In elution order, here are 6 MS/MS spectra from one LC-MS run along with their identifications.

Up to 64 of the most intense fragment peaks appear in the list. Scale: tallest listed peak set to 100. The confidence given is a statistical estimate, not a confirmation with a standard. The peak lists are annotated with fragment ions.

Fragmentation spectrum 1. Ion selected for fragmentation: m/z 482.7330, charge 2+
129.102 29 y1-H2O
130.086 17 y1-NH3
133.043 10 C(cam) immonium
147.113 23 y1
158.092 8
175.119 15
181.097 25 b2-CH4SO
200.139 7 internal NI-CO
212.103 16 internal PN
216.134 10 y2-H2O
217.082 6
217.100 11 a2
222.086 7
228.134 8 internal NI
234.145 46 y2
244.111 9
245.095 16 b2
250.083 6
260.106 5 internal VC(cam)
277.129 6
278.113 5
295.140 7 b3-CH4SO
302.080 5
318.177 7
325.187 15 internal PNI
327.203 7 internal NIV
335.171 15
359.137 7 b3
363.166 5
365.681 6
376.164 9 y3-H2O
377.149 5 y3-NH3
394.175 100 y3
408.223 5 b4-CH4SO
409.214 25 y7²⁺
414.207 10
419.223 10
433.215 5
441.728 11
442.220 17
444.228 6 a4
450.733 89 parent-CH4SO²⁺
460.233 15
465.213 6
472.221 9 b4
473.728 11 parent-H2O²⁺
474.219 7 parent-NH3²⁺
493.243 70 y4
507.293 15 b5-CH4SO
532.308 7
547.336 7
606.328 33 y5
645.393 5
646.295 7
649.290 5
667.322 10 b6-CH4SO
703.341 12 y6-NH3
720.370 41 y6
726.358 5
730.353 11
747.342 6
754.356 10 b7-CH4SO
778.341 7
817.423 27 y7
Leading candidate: M(ox)PNIVC(cam)SK
How sure: confident

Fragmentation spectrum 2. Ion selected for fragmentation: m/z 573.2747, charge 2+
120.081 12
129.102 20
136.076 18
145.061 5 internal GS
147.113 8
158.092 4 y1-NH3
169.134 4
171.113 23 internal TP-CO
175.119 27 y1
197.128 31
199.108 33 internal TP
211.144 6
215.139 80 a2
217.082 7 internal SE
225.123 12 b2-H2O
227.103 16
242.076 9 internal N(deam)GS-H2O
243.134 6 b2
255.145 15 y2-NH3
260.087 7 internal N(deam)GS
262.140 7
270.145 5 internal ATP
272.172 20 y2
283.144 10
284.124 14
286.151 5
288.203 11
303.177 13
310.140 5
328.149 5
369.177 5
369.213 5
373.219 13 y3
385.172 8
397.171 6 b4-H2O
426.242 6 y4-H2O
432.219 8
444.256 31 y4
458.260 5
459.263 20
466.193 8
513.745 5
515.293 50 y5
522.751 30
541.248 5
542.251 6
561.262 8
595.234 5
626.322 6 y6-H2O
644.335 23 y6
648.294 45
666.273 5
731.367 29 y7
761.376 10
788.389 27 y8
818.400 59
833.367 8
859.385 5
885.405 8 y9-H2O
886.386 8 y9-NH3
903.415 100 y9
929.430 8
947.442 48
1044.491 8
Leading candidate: ELN(deam)GSEAATPR
How sure: confident

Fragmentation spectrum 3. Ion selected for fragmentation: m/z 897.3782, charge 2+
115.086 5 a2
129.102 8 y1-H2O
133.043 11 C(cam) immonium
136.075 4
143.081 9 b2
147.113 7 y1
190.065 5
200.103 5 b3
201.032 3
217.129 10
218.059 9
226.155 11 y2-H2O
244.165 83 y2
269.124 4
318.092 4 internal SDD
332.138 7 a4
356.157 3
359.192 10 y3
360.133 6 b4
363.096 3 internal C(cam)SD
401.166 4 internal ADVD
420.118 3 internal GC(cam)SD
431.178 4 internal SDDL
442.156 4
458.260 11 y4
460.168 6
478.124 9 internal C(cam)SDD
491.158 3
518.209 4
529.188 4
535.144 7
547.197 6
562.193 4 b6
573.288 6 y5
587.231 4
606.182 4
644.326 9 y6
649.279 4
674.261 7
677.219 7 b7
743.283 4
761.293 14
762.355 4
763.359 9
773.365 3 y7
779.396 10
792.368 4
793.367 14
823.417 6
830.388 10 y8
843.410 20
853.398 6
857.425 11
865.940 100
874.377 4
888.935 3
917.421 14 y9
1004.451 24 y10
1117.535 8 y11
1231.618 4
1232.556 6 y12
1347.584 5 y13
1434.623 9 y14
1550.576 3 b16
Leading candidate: AAGC(cam)SDDLSSGEADVDPK
How sure: confident

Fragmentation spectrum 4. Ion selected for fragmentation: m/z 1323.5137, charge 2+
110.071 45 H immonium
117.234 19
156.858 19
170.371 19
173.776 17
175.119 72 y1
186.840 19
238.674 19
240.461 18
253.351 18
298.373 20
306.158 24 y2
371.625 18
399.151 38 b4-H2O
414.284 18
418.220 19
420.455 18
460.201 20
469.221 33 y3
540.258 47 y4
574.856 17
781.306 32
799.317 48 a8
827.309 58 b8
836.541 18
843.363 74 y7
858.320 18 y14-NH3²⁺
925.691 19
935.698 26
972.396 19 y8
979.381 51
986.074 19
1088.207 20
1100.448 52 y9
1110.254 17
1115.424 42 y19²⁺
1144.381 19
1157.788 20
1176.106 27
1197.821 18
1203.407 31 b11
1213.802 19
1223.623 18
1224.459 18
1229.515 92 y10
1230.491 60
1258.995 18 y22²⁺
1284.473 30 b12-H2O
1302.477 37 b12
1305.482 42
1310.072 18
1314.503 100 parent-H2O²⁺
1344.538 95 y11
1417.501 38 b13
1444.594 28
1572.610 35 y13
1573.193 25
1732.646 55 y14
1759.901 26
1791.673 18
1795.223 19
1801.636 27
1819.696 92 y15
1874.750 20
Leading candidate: EATDASDHSC(cam)EVDEQESSEAYMR
How sure: confident

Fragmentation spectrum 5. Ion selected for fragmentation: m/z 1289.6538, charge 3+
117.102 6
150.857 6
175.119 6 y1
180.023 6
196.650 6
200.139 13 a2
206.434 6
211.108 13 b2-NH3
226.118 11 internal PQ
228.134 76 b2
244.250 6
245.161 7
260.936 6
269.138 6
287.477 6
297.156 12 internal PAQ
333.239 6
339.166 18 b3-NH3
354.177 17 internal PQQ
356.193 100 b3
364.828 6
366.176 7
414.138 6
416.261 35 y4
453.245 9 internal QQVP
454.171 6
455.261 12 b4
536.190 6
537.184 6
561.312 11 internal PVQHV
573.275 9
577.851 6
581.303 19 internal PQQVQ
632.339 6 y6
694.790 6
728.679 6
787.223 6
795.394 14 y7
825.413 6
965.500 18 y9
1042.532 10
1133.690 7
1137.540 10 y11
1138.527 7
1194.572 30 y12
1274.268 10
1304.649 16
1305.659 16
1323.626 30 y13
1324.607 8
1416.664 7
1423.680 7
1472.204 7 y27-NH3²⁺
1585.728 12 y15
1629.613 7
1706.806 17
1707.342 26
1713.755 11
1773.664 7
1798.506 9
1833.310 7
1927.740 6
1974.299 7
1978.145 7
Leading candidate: VQQVPQQVQPVQHVYPAQVQYVEGGDAVYTN(deam)GAIR
How sure: probable

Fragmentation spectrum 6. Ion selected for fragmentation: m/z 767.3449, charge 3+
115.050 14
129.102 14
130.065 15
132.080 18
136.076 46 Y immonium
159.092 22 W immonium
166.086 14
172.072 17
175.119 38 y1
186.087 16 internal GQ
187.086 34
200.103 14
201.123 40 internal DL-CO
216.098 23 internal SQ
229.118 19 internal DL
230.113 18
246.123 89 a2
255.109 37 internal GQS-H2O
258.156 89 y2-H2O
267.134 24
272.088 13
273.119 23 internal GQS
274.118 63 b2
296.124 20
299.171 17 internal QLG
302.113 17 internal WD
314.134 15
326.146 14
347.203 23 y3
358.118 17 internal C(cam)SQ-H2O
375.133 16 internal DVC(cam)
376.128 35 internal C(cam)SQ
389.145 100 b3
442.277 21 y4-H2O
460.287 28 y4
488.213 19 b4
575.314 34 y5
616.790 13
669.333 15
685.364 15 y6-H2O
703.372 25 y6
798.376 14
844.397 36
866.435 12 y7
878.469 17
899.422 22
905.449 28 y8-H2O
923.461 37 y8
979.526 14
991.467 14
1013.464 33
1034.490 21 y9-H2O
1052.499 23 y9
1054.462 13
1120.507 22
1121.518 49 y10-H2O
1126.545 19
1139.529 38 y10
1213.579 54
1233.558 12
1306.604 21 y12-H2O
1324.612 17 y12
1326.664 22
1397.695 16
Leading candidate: SWDVC(cam)SQLGQSEGYQDLATR
How sure: confident

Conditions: Organism: Homo sapiens. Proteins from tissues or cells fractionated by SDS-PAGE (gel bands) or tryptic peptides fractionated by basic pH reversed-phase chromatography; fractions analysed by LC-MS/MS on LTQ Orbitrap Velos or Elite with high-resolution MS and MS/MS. Recorded for this sample: clinical group: histologically normal; time: adult; material: testis; extract: basic reversed-phase peptide fractionation; method: basic reversed-phase fractionation, LTQ Orbitrap Elite; fraction: 09. enzyme=trypsin. Acquired with HCD fragmentation.